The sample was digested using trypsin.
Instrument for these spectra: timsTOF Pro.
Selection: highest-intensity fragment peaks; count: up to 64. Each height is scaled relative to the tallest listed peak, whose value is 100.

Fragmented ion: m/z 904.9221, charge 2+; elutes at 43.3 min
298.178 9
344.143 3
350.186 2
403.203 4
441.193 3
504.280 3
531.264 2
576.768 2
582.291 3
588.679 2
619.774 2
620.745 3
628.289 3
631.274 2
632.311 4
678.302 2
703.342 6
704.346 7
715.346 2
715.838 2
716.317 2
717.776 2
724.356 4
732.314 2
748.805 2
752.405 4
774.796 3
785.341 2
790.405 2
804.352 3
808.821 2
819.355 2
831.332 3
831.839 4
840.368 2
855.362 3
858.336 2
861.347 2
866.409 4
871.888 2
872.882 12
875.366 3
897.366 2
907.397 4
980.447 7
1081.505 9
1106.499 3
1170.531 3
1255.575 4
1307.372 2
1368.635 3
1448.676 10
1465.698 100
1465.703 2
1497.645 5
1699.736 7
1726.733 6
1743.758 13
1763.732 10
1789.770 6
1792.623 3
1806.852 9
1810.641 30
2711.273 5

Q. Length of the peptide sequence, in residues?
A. 16 residues long.

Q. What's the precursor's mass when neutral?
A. 1807.830 Da = 2 × (m/z − 1.00728).

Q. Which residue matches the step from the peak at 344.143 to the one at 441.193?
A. Spacing 97.050 -> proline (P), residue mass 97.053.

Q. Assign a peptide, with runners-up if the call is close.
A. {"DDIPLSSTNYATQNNR": "99%"}

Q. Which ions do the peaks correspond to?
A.
344.143 b3
403.203 y3
441.193 b4
531.264 y4
619.774 y11-17(2+)
628.289 y11(2+)
632.311 y5
703.342 y6
724.356 y13-18(2+)
866.409 y7
980.447 y8
1081.505 y9
1106.499 b10
1255.575 y11
1368.635 y12
1448.676 y13-17
1465.703 y13